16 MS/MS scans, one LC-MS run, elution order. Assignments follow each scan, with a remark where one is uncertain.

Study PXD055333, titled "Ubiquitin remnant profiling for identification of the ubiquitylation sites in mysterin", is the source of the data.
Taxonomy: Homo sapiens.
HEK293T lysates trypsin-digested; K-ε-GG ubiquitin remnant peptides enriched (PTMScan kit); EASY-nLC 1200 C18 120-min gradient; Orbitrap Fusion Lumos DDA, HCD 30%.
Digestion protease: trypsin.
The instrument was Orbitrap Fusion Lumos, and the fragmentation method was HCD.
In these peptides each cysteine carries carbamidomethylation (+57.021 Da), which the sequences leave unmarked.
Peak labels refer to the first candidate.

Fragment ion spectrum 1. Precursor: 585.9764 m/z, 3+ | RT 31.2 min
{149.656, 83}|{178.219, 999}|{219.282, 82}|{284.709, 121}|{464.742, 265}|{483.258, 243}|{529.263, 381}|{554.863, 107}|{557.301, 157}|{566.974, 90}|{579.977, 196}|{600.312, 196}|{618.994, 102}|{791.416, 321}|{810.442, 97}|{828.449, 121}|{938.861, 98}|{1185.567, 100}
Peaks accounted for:
y(8): 828.449
y(9)^2+: 483.258
y(11)^2+: 600.312
b(4): 557.301
b(6): 791.416
b(7)^2+: 464.742
b(8)^2+: 529.263
y(8)-H2O: 810.442
parent-H2O^3+: 579.977
Match: K[GG]KGEPHHELPPGSTK (prob. 0.60) or KK[GG]GEPHHELPPGSTK (prob. 0.30)
From protein: Cellular tumor antigen p53 (TP53, P04637)
Species: Homo sapiens
Precursor neutral mass: 1754.907 Da

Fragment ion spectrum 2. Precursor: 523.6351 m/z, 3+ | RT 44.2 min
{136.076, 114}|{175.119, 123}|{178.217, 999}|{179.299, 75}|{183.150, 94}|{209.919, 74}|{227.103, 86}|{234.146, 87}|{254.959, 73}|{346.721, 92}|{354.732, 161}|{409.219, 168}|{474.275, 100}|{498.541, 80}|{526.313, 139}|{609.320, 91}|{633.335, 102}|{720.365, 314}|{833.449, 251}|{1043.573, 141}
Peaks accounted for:
y(1): 175.119
y(4): 633.335
y(5): 720.365
y(6): 833.449
b(4): 526.313
Match: KFLHPLLSSK[GG]ER (prob. 0.90)
PTMs: a diglycine remnant of ubiquitin on K10
Backbone bonds with an ion: 5 of 11
From protein: Receptor expression-enhancing protein 3 (REEP3, Q6NUK4)
Species: Homo sapiens
Precursor neutral mass: 1567.883 Da
Order not shown by the fragments: K1-H4, P5-L6, S9-E11

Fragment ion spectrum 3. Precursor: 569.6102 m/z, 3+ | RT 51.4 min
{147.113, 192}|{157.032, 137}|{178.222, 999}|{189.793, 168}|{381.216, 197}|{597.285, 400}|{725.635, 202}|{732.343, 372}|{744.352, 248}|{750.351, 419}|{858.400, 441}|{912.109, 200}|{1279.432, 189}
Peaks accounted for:
y(1): 147.113
y(3): 381.216
y(5): 597.285
y(6): 744.352
y(7): 858.400
b(6): 750.351
b(6)-H2O: 732.343
Match: K[GG]HPDASVNFSEFSK (prob. 0.90)
PTMs: a diglycine remnant of ubiquitin on K1
Backbone bonds with an ion: 6 of 13
From protein: High mobility group protein B1 (HMGB1, P09429)
Species: Homo sapiens
Precursor neutral mass: 1705.809 Da
Order not shown by the fragments: K1-S6, S10-E11, F12-S13

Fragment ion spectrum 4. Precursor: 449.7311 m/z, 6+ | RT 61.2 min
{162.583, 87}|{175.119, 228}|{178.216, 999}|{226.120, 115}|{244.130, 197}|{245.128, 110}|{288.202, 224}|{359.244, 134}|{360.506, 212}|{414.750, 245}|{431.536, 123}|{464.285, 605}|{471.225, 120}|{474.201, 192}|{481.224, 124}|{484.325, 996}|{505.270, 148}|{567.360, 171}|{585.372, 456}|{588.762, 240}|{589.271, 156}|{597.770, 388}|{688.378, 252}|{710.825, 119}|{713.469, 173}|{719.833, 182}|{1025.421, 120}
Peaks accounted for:
y(1): 175.119
y(2): 288.202
y(4): 484.325
y(5): 585.372
y(6): 713.469
y(7)^2+: 414.750
y(8)^2+: 464.285
b(9)^2+: 597.770
b(11)^2+: 719.833
y(5)-H2O: 567.360
b(9)-H2O^2+: 588.762
b(11)-H2O^2+: 710.825
internal DK: 244.130
internal PF: 245.128
internal PFND: 474.201
Match: HCEHTK[GG]SLSPFNDVVDKTPVIR (prob. 0.90)
PTMs: a diglycine remnant of ubiquitin on K6
Backbone bonds with an ion: 9 of 21
From protein: E3 ubiquitin-protein ligase RNF213 (RNF213, Q63HN8)
Species: Homo sapiens
Precursor neutral mass: 2692.343 Da
Order not shown by the fragments: H1-S9, P10-F11, N12-V14, P19-V20

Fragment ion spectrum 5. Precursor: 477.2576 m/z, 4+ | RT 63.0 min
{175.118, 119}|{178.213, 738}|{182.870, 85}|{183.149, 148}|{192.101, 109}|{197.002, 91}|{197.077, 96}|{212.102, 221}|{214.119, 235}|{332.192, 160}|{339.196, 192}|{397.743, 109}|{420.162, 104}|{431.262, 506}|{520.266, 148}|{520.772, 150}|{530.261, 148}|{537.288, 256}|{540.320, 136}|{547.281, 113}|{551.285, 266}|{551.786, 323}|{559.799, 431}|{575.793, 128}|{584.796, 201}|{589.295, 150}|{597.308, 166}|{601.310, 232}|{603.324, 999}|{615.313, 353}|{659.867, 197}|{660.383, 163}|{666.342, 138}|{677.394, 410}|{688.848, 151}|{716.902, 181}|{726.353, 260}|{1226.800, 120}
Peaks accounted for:
y(3): 332.192
y(4): 431.262
b(6)^2+: 339.196
b(9)^2+: 551.285
b(10)^2+: 615.313
b(11)^2+: 688.848
b(9)^2+ isotope: 551.786
Match: RAQLAHYNFQFVVGQK (prob. 0.90)
PTMs: none
Backbone bonds with an ion: 6 of 15
From protein: Threonine--tRNA ligase, mitochondrial (TARS2, Q9BW92)
Species: Homo sapiens
Precursor neutral mass: 1905.001 Da
Order not shown by the fragments: R1-H6, Y7-F9, G14-K16

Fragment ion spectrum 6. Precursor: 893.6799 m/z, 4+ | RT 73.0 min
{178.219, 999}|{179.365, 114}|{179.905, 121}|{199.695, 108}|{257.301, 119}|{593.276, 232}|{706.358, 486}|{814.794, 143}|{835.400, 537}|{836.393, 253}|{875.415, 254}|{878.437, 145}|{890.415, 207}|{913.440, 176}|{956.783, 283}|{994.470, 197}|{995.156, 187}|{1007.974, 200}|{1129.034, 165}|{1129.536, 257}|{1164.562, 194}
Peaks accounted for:
y(6): 593.276
y(7): 706.358
y(8): 835.400
y(19)^2+: 1007.974
y(20)^2+: 1129.034
y(21)^2+: 1164.562
b(7): 913.440
b(22)^3+: 875.415
y(20)^2+ isotope: 1129.536
Match: KSEIEYYAM[Oxidation]LAK[GG]TGVHHYSGNNIELGTACGK (prob. 0.90)
PTMs: oxidation on M9 and a diglycine remnant of ubiquitin on K12
Backbone bonds with an ion: 8 of 30
From protein: Large ribosomal subunit protein eL30 (RPL30, P62888)
Species: Homo sapiens
Precursor neutral mass: 3570.690 Da
Order not shown by the fragments: K1-Y7, A8-L10, T13-N22, G26-K31

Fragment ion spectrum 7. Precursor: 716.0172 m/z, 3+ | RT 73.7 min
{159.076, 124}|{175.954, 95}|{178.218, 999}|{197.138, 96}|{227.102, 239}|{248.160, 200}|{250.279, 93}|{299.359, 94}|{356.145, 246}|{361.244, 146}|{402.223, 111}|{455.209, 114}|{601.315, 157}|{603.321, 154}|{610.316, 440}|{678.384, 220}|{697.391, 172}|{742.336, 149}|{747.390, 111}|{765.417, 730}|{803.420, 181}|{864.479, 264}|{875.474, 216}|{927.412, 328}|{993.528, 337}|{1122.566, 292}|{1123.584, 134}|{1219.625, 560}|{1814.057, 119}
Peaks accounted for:
y(2): 248.160
y(3): 361.244
y(6): 678.384
y(7): 765.417
y(8): 864.479
y(9): 993.528
y(10): 1122.566
y(11): 1219.625
y(11)^2+: 610.316
b(7): 927.412
y(11)-H2O^2+: 601.315
b(7)-H2O^2+: 455.209
a(2): 159.076
internal PE: 227.102
internal PEE: 356.145
Match: GETK[GG]SFYPEEVSSMVLTK (prob. 0.90)
PTMs: a diglycine remnant of ubiquitin on K4
Backbone bonds with an ion: 8 of 17
From protein: Heat shock cognate 71 kDa protein (HSPA8, P11142)
Species: Homo sapiens
Precursor neutral mass: 2145.030 Da
Order not shown by the fragments: G1-Y7, S13-V15, T17-K18

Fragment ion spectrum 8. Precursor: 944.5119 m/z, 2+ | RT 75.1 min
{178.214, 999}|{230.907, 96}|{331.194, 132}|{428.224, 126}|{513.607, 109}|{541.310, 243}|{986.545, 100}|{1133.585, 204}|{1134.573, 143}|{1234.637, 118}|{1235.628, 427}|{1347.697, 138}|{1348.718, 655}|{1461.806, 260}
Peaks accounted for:
y(3): 331.194
y(10): 1133.585
y(11): 1234.637
y(12): 1347.697
b(4): 428.224
b(5): 541.310
Match: AGGK[GG]ILTFDQLALDSPK (prob. 0.90)
PTMs: a diglycine remnant of ubiquitin on K4
Backbone bonds with an ion: 5 of 16
From protein: Large ribosomal subunit protein eL18 (RPL18, Q07020)
Species: Homo sapiens
Precursor neutral mass: 1887.009 Da
Order not shown by the fragments: A1-K4, F8-D14, S15-K17

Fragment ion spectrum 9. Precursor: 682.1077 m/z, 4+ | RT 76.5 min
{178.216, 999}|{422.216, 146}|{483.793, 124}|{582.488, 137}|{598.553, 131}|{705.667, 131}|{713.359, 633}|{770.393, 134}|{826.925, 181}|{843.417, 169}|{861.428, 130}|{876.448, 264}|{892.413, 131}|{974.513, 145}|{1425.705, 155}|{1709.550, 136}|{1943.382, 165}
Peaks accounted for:
y(11): 1425.705
y(11)^2+: 713.359
y(13)^2+: 826.925
y(14)^2+: 876.448
b(8): 861.428
b(9): 974.513
b(8)-H2O: 843.417
b(8)-H2O^2+: 422.216
Match: KCPFGALSIVNLPSNLEK[GG]ETTHR (prob. 0.60)
Precursor neutral mass: 2724.402 Da

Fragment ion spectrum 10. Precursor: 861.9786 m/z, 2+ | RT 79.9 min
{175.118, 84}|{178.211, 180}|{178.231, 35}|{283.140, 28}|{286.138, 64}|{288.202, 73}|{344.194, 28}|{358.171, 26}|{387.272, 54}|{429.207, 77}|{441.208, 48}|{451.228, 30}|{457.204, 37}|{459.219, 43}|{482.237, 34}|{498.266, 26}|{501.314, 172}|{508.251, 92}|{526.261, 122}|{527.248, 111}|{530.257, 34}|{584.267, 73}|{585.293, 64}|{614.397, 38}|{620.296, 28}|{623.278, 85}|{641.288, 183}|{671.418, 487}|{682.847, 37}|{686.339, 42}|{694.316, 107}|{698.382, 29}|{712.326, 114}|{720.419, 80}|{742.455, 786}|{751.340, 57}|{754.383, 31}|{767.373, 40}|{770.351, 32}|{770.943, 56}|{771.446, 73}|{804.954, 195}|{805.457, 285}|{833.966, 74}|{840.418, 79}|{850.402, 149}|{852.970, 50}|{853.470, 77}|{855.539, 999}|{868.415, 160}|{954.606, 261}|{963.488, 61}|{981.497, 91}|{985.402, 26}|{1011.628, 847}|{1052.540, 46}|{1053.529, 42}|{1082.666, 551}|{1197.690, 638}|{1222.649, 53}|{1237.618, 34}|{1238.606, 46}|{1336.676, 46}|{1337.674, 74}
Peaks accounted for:
y(1): 175.118
y(2): 288.202
y(3): 387.272
y(4): 501.314
y(5): 614.397
y(6): 671.418
y(7): 742.455
y(8): 855.539
y(9): 954.606
y(10): 1011.628
y(11): 1082.666
y(12): 1197.690
y(13)^2+: 720.419
y(14)^2+: 770.943
b(4): 526.261
b(5): 641.288
b(6): 712.326
b(8): 868.415
b(9): 981.497
b(10): 1052.540
b(12): 1222.649
b(13): 1336.676
b(4)-H2O: 508.251
b(5)-H2O: 623.278
b(6)-H2O: 694.316
b(7)-H2O: 751.340
b(8)-H2O: 850.402
b(9)-H2O: 963.488
a(4): 498.266
a(8): 840.418
parent-H2O^2+: 852.970
parent-NH3^2+: 853.470
internal TK[GG]: 344.194
internal K[GG]D: 358.171
internal K[GG]DA: 429.207
internal TK[GG]D-H2O: 441.208
internal TK[GG]D: 459.219
internal ATK[GG]D: 530.257
y(14)^2+ isotope: 771.446
b(13) isotope: 1337.674
Match: [Gln->pyro-Glu]-QATK[GG]DAGVIAGLNVLR (prob. 0.99)
PTMs: cyclisation to pyroglutamate on the N-terminus and a diglycine remnant of ubiquitin on K4
Backbone bonds with an ion: 14 of 15
Precursor neutral mass: 1721.943 Da
Order not shown by the fragments: Q1-A2

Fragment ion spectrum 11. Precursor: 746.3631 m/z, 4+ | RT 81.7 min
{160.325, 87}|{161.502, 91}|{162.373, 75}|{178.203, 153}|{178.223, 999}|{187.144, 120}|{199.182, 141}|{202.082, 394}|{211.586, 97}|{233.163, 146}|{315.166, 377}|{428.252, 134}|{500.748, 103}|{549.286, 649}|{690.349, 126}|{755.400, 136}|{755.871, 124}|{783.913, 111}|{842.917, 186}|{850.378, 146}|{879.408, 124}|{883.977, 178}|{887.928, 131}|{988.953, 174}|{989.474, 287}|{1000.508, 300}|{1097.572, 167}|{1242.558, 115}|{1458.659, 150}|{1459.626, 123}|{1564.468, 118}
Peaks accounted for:
y(5): 690.349
y(8): 1000.508
y(9): 1097.572
y(9)^2+: 549.286
b(2): 202.082
b(3): 315.166
b(4): 428.252
b(13)^2+: 879.408
Match: SNILWDK[GG]EHIYDEQPPNVEEWVK (prob. 0.90)
PTMs: a diglycine remnant of ubiquitin on K7
Backbone bonds with an ion: 7 of 22
From protein: Occludin (OCLN, Q16625)
Species: Homo sapiens
Precursor neutral mass: 2981.423 Da
Order not shown by the fragments: S1-N2, W5-E13, P16-V18, E19-K23

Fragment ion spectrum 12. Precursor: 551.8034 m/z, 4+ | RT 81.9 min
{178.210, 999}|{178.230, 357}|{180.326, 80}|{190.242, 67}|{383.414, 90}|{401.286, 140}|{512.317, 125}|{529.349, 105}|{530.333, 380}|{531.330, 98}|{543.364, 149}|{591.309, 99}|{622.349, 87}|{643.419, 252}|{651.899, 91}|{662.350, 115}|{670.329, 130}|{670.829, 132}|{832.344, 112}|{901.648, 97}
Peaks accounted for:
y(3): 401.286
y(4): 530.333
y(5): 643.419
b(5): 591.309
b(6): 662.350
y(4)-H2O: 512.317
Match: YKADLATDQK[GG]EALLELLR (prob. 0.85)
PTMs: a diglycine remnant of ubiquitin on K10
Backbone bonds with an ion: 5 of 17
From protein: Bystin (BYSL, Q13895)
Species: Homo sapiens
Precursor neutral mass: 2203.184 Da
Order not shown by the fragments: Y1-L5, T7-L13, L16-R18

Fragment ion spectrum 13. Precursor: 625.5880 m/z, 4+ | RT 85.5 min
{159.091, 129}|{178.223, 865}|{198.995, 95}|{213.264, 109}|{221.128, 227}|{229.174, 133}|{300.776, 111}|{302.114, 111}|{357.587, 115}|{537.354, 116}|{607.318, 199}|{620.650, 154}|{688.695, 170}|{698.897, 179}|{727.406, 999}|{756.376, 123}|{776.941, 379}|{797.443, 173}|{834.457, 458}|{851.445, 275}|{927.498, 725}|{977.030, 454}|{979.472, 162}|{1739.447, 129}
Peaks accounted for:
y(10)^2+: 698.897
y(11)^2+: 727.406
y(12)^2+: 776.941
y(13)^2+: 834.457
y(14)^2+: 927.498
y(15)^2+: 977.030
internal WD: 302.114
imm(W): 159.091
Match: GITFQVWDVGGQEK[GG]LRPLWR (prob. 0.90)
PTMs: a diglycine remnant of ubiquitin on K14
Backbone bonds with an ion: 6 of 19
From protein: ADP-ribosylation factor-like protein 4D (ARL4D, P49703)
Species: Homo sapiens
Precursor neutral mass: 2498.323 Da
Order not shown by the fragments: G1-Q5, G11-R20

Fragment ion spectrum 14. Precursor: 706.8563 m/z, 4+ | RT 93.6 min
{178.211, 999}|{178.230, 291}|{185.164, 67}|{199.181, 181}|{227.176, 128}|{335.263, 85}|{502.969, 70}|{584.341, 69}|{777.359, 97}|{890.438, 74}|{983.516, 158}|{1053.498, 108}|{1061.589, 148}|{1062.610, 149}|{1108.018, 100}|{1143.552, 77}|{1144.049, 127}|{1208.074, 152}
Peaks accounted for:
y(6): 777.359
y(7): 890.438
y(8): 1053.498
b(2): 227.176
a(2): 199.181
Match: ILALEADMTKWEQK[GG]YLEENVMR (prob. 0.30) or ILALEADMTK[GG]WEQKYLEENVMR (prob. 0.30)
Precursor neutral mass: 2823.396 Da

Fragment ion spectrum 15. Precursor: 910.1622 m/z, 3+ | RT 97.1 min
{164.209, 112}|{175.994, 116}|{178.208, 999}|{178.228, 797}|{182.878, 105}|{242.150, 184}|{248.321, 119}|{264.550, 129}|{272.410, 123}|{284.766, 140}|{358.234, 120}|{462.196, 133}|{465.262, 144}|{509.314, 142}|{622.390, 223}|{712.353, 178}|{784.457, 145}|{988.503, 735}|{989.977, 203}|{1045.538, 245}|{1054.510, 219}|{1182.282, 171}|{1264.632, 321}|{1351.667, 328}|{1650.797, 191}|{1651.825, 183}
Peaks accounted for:
y(9): 1054.510
y(11): 1264.632
y(12): 1351.667
y(14): 1650.797
y(17)^2+: 988.503
b(3): 242.150
b(7)-H2O: 622.390
Match: AVAALLTIPEVGK[GG]SPIMADFSSQIR (prob. 0.90)
PTMs: a diglycine remnant of ubiquitin on K13
Backbone bonds with an ion: 6 of 24
From protein: Cullin-associated NEDD8-dissociated protein 2 (CAND2, O75155)
Species: Homo sapiens
Precursor neutral mass: 2727.465 Da
Order not shown by the fragments: A1-A3, A4-I8, P9-V11, G12-K13, P15-I16, M17-R25

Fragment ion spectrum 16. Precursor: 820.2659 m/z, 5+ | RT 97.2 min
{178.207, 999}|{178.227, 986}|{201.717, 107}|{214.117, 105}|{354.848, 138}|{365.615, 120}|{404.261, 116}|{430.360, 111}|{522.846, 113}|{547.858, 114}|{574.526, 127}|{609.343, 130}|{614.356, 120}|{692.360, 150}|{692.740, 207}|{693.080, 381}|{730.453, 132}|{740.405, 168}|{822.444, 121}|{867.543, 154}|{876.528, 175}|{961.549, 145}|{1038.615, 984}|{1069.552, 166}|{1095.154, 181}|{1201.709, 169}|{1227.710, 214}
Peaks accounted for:
y(11): 1227.710
y(11)^2+: 614.356
y(16)^2+: 876.528
y(19)^2+: 1038.615
y(19)^3+: 692.740
y(20)^2+: 1095.154
y(23)^2+: 1201.709
b(9): 1069.552
b(13)^2+: 692.360
internal GGV: 214.117
y(19)^3+ isotope: 693.080
Match: NDEELNKLLGGVTIAQGGVLPNIQAVLLPK[GG]KTSATVGPK (prob. 0.30) or NDEELNKLLGGVTIAQGGVLPNIQAVLLPKK[GG]TSATVGPK (prob. 0.25)
Precursor neutral mass: 4096.293 Da